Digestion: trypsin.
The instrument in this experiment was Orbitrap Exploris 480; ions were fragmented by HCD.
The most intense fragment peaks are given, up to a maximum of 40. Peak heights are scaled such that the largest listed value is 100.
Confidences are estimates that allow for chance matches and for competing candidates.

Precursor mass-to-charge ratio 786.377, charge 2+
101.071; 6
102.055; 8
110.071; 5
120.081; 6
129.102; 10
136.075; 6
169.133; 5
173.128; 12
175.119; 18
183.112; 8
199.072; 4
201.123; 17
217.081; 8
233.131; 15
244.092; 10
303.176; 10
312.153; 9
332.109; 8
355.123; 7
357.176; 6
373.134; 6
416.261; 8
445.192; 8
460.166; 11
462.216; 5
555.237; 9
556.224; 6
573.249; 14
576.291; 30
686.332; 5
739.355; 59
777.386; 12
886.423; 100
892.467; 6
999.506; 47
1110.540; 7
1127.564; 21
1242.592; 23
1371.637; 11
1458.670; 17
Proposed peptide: ISEDQLFYC(cam)LQR (prob. 0.99)
Mods: carbamidomethylation on C9
Chemical formula: C69H106N18O22S
Theoretical neutral mass: 1570.7450 Da
Share of listed intensity explained: 90%
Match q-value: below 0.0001
Neutral mass: 1570.739 Da
Stretches of unproven order: none
Ion assignments:
ion	m/z
Q immonium	101.071
E immonium	102.055
F immonium	120.081
Y immonium	136.075
a2	173.128
y1	175.119
b2-18	183.112
int. SE-18	199.072
b2	201.123
int. SE	217.081
int. DQ	244.092
y2	303.176
b3-18	312.153
int. SED	332.109
int. EDQ-18	355.123
int. DQL	357.176
int. EDQ	373.134
y3	416.261
b4	445.192
int. SEDQ	460.166
b5-18	555.237
b5-17	556.224
b5	573.249
y4	576.291
b6	686.332
y5	739.355
y6	886.423
y7	999.506
y8-17	1110.540
y8	1127.564
y9	1242.592
y10	1371.637
y11	1458.670